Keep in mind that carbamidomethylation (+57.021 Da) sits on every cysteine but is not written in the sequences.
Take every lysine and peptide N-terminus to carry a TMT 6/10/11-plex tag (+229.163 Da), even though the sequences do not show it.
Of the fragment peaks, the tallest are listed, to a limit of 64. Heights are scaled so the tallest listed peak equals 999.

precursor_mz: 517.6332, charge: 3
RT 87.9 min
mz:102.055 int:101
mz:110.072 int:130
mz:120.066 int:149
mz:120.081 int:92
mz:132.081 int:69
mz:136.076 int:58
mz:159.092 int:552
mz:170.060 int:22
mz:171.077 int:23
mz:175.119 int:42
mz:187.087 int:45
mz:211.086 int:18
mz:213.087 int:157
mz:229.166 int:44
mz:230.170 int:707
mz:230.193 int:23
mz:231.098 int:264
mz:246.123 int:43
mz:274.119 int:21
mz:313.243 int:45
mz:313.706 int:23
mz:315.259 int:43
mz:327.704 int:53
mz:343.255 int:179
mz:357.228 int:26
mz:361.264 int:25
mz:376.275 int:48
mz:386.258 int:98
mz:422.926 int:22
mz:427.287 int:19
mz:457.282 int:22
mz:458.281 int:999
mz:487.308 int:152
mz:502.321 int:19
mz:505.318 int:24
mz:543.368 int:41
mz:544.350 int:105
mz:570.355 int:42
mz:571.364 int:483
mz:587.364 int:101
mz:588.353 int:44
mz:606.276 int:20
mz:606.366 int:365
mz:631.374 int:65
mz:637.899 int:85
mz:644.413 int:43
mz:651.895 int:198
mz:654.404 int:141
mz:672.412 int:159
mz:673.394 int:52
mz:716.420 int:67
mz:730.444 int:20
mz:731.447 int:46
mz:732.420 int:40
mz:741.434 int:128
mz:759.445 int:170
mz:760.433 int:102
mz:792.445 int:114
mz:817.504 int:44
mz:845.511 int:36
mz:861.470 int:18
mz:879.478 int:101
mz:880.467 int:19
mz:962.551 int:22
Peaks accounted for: 120.066 y1 +T; 606.366 y3 +KE; 792.445 y4 +W; 879.478 y5 +S; 343.255 b1 +L; 458.281 b2 +N[Deamidated]; 571.364 b3 +L; 672.412 b4 +T; 759.445 b5 +S; 651.895 b7++ +WK; 716.420 b8++ +E; 102.055 y1-H2O; 231.098 y2-H2O; 588.353 y3-H2O; 861.470 y5-H2O; 654.404 b4-H2O; 741.434 b5-H2O; 315.259 a1; 543.368 a3; 731.447 a5; 246.123 int SW-CO; 274.119 int SW; 487.308 int KE; 631.374 int SWK; 732.420 int TSWK; 159.092 imm. W; 230.170 whole tag
Interpretation: LN[Deamidated]LTSWKET (prob. 99%)
Precursor error: +1.3 ppm; Explained intensity: 75%; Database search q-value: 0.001; Protein: Myeloperoxidase (Mpo, P11247); Protein's organism: Mus musculus; Measured neutral mass: 1549.878 Da

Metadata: Taxon: Mus musculus. The sample: material: bone marrow myeloid progenitor cells (Lineage- Sca1- Kit+); genotypes mixed: control (Elp3 floxed) and Elp3-deficient (Elp3 floxed vav-iCre), 3 each. The protein sample was treated with trypsin for digestion. Note that the instrument was Q Exactive.